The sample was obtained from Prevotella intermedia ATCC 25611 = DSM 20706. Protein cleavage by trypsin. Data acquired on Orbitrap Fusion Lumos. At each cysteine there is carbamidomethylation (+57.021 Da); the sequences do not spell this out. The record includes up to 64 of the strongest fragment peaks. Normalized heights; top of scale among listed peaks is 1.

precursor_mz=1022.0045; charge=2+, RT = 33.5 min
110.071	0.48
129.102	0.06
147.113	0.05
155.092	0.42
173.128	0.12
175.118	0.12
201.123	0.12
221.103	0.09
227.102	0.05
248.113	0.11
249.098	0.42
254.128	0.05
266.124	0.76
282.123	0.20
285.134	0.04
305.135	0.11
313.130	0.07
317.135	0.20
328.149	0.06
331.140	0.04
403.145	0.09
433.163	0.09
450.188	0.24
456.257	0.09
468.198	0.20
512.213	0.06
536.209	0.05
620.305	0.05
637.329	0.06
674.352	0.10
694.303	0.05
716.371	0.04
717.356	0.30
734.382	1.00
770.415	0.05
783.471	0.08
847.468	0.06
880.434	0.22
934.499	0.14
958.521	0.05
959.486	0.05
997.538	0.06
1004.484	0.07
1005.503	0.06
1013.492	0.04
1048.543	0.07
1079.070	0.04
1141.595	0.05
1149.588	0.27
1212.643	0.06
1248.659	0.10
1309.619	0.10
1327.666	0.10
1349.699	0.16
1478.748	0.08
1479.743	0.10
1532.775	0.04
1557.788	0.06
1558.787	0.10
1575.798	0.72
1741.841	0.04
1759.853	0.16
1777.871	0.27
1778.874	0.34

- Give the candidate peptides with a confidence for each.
  HQW(ox)PETVTNSIPPYTTR (90%)

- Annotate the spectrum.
  175.118 is y1 +R, 637.329 is y5, 734.382 is y6 +P, 847.468 is y7 +I, 934.499 is y8 +S, 1048.543 is y9 +N, 1149.588 is y10 +T, 1248.659 is y11 +V, 1349.699 is y12 +T, 1478.748 is y13 +E, 1575.798 is y14 +P, 1777.871 is y15 +W(ox), 266.124 is b2 +HQ, 468.198 is b3 +W(ox), 1309.619 is b11, 620.305 is y5-NH3, 716.371 is y6-H2O, 717.356 is y6-NH3, 1557.788 is y14-H2O, 1558.787 is y14-NH3, 1759.853 is y15-H2O, 880.434 is y15-H2O++, 248.113 is b2-H2O, 249.098 is b2-NH3, 450.188 is b3-H2O, 1013.492 is precursor-NH3++, 173.128 is int TV-CO, 201.123 is int TV, 227.102 is int PE, 328.149 is int PET, 331.140 is int QW(ox), 110.071 is imm. H, 1479.743 is y13 iso1, 1778.874 is y15 iso1